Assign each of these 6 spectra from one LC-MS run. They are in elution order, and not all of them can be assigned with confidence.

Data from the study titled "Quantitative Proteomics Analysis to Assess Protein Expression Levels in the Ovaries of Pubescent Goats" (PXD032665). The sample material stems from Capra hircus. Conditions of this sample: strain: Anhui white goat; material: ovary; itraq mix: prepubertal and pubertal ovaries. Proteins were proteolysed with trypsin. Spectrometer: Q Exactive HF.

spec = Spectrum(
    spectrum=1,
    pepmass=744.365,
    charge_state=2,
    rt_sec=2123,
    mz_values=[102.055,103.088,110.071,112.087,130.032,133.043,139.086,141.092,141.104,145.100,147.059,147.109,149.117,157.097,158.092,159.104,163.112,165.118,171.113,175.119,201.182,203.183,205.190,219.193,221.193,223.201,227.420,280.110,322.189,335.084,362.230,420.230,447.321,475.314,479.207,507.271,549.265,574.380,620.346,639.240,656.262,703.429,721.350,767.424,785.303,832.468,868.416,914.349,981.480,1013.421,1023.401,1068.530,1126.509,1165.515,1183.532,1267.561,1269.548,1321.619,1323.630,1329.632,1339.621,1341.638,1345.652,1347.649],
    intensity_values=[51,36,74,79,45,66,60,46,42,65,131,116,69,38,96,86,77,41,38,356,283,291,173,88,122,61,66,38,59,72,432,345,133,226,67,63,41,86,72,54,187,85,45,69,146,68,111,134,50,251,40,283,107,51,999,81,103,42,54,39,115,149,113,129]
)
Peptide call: [iTRAQ8plex]-GIVEEC[Propionamide]C[Carbamidomethyl]FR
Confidence: highly likely
Alternatives: none close
Modified residues: an iTRAQ 8-plex tag on the N-terminus, propionamide on C6 and carbamidomethylation on C7; Calculated mass: 1486.7215 Da; Backbone bonds with an ion: 7 of 8; Measured neutral mass: 1486.715 Da
Peak assignments:
mz,ion
362.23,b1
175.12,y1
1013.42,y7
475.31,b2
656.26,y4
785.30,y5
914.35,y6
447.32,a2
1126.51,y8
158.09,y1-NH3
574.38,b3
703.43,b4
112.09,imm. R-NH3
832.47,b5
133.04,imm. C(cam)
322.19,y2
639.24,y4-NH3
102.06,imm. E

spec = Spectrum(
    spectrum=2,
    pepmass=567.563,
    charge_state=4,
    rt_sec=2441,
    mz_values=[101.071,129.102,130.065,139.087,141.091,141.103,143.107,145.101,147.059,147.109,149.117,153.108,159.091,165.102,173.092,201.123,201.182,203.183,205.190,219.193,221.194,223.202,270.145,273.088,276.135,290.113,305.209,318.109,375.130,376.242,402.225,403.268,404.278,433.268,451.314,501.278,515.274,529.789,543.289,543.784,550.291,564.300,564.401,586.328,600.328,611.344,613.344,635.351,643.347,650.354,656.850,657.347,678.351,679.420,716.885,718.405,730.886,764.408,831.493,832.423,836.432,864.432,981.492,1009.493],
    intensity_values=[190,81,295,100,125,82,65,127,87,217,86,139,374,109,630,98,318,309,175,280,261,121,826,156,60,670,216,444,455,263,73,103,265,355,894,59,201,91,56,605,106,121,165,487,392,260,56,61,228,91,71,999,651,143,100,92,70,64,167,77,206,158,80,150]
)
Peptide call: [iTRAQ8plex]-AC[Propionamide]PRPEGLNFQDLK[iTRAQ8plex]
Confidence: more likely than not
Alternatives: none close
Measured neutral mass: 2266.223 Da
Peak assignments:
mz,ion
657.35,b9++
451.31,y1
543.78,b7++
600.33,b8++
376.24,b1
611.34,y8-NH3++
305.21,tag ion
515.27,b6++
101.07,imm. Q
564.40,y2
679.42,y3
550.29,b2
402.23,b4++
730.89,b10++

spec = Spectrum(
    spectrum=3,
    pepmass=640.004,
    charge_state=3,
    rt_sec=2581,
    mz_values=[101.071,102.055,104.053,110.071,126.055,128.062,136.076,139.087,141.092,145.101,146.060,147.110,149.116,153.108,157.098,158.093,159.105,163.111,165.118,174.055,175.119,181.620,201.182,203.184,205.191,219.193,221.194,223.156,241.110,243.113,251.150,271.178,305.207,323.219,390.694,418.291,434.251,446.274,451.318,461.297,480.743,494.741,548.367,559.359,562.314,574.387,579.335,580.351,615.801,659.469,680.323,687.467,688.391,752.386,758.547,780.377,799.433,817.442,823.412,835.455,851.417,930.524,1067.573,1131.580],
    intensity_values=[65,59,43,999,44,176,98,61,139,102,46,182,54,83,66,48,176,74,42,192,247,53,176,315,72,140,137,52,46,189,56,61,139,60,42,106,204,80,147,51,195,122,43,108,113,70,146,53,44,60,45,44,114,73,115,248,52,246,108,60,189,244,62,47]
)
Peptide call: [iTRAQ8plex]-EQW[Dioxidation]AHLEELSAIR
Confidence: highly likely
Alternatives: none close
Modified residues: an iTRAQ 8-plex tag on the N-terminus and dioxidation on W3; Calculated mass: 1916.9899 Da; Backbone bonds with an ion: 10 of 12; Organism: Capra hircus; Measured neutral mass: 1916.990 Da
Peak assignments:
mz,ion
110.07,imm. H
780.38,b3
175.12,y1
817.44,y7
930.52,y8
434.25,b1
851.42,b4
494.74,b5++
688.39,y6
562.31,b2
559.36,y5
446.27,y4
752.39,a3
101.07,imm. Q
1067.57,y9
271.18,y2-NH3
102.06,imm. E
251.15,int(HL)
223.16,int(HL-CO)
799.43,y7-H2O
158.09,y1-NH3
680.32,b8++
615.80,b7++

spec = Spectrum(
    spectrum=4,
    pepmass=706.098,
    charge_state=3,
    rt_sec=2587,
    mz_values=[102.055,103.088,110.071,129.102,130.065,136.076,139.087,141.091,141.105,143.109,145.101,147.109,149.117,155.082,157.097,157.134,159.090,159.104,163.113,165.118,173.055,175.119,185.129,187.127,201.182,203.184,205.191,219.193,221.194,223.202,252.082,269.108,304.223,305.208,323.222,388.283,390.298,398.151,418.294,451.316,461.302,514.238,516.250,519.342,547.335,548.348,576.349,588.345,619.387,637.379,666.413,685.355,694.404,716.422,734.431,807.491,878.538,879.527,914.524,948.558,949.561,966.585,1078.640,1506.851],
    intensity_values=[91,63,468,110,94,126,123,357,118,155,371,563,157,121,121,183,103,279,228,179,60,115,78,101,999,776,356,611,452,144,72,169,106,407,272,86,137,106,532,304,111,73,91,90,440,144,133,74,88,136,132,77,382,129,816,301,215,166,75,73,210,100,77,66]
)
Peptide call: [iTRAQ8plex]-LEFLAAK[iTRAQ8plex]PGEK[iTRAQ8plex] isolated at M+1
Confidence: almost certain
Alternatives: none close
Modified residues: an iTRAQ 8-plex tag on the N-terminus, an iTRAQ 8-plex tag on K7 and an iTRAQ 8-plex tag on K11; Calculated mass: 2114.2868 Da; Backbone bonds with an ion: 9 of 10; Measured neutral mass: 2115.272 Da (M+1 peak)
Peak assignments:
mz,ion
734.43,y4
418.29,b1
547.34,b2
694.40,b3
451.32,y1
807.49,b4
949.56,b6
390.30,a1
637.38,y3
666.41,a3
716.42,y4-H2O
102.06,imm. E
519.34,a2
619.39,y6++

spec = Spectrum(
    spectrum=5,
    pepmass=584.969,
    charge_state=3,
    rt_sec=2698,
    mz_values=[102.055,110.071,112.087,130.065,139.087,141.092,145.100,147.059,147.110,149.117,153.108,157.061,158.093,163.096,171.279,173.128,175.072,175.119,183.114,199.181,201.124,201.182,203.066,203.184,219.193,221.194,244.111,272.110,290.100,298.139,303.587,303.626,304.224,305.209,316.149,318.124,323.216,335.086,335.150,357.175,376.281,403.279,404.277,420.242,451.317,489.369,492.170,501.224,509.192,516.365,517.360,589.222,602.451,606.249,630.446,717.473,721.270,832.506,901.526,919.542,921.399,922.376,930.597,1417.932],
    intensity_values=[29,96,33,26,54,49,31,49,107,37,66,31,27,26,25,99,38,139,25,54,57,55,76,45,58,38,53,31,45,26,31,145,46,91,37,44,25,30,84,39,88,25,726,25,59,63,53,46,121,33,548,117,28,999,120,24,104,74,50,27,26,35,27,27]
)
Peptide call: [iTRAQ8plex]-VLISDSLDPC[Propionamide]C[Carbamidomethyl]R
Confidence: highly likely
Alternatives: none close
Modified residues: an iTRAQ 8-plex tag on the N-terminus, propionamide on C10 and carbamidomethylation on C11; Calculated mass: 1751.8853 Da; Backbone bonds with an ion: 11 of 11; Measured neutral mass: 1751.885 Da
Peak assignments:
mz,ion
606.25,y4
404.28,b1
517.36,b2
303.63,y4++
175.12,y1
509.19,y3
630.45,b3
589.22,y4-NH3
721.27,y5
173.13,int(IS-CO)
305.21,tag ion
376.28,a1
335.15,y2
203.07,int(SD)
832.51,b5
489.37,a2
201.12,int(IS)
492.17,y3-NH3
901.53,b6-H2O
318.12,y2-NH3
175.07,int(SD-CO)
316.15,int(ISD)
112.09,imm. R-NH3
602.45,a3
919.54,b6
158.09,y1-NH3
298.14,int(ISD-H2O)
921.40,y7
717.47,b4

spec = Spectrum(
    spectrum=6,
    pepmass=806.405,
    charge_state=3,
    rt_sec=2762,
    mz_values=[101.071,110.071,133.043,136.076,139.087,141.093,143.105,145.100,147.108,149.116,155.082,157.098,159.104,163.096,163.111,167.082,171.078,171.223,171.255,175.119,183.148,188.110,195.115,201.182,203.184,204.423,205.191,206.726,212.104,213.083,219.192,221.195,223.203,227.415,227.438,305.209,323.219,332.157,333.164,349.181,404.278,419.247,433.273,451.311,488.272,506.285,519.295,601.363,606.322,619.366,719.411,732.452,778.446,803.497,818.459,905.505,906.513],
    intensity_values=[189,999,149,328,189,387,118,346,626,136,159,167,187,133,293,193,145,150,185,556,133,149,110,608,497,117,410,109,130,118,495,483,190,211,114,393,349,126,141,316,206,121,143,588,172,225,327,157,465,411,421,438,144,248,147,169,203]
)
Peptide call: [iTRAQ8plex]-NSLLAGGDDDTM[Oxidation]SVISGISSR isolated at M+2
Confidence: almost certain
Alternatives: none close
Modified residues: an iTRAQ 8-plex tag on the N-terminus and oxidation on M12; Calculated mass: 2414.1902 Da; Backbone bonds with an ion: 11 of 20; Organism: Capra hircus; Measured neutral mass: 2416.193 Da (M+2 peak)
Peak assignments:
mz,ion
175.12,y1
606.32,y6
732.45,b4
719.41,y7
619.37,b3
519.30,y5
349.18,y3
803.50,b5
506.29,b2
906.51,y9 isotope
488.27,b2-H2O
905.51,y9
601.36,b3-H2O
818.46,y8
332.16,y3-NH3